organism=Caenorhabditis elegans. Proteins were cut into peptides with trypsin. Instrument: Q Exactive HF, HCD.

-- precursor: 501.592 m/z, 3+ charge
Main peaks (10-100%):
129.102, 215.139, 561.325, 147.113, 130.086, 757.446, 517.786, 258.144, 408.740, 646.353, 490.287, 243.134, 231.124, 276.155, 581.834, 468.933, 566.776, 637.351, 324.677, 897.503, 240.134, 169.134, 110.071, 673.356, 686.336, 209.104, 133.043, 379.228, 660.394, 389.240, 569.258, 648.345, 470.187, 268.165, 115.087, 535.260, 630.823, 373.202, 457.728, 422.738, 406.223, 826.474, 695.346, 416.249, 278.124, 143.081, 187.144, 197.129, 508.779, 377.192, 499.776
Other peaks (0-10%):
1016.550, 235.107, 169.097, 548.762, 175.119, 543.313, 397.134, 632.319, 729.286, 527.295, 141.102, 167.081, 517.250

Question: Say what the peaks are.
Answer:
147.113	y1 +K
276.155	y2 +E
389.240	y3 +L
490.287	y4 +T
561.325	y5 +A
660.394	y6 +V
757.446	y7 +P
379.228	y7 2+
566.776	y10 2+ +HAS[Phospho]
630.823	y11 2+ +K
695.346	y12 2+ +E
243.134	b2 +IE
129.102	y1-H2O
130.086	y1-NH3
258.144	y2-H2O
543.313	y5-H2O
826.474	y8-H3PO4
897.503	y9-H3PO4
517.786	y10-H3PO4 2+
581.834	y11-H3PO4 2+
646.353	y12-H3PO4 2+
686.336	y12-H2O 2+
648.345	b6-H3PO4
324.677	b6-H3PO4 2+
373.202	b7-H3PO4 2+
422.738	b8-H3PO4 2+
1016.550	b10-H3PO4
508.779	b10-H3PO4 2+
548.762	b10-H2O 2+
215.139	a2
468.933	prec-H3PO4 3+
169.134	int. PV-CO
197.129	int. PV
209.104	int. HA
268.165	int. PVA
110.071	immonium H

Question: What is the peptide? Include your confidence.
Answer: IEKHAS[Phospho]PVATLEK
P(correct): 99%

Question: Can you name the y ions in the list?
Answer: y1, y2, y3, y4, y5, y6, y7, y10, y11 and y12.

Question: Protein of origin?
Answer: Moesin/ezrin/radixin homolog 1 (frm-1, G5EEG8), residues 1342 to 1354.

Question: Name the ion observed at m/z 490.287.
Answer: m/z 490.287 is due to y4, that is, the last 4 residues (TLEK), charge 1+.

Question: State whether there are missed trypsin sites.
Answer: 1 skipped, after K3.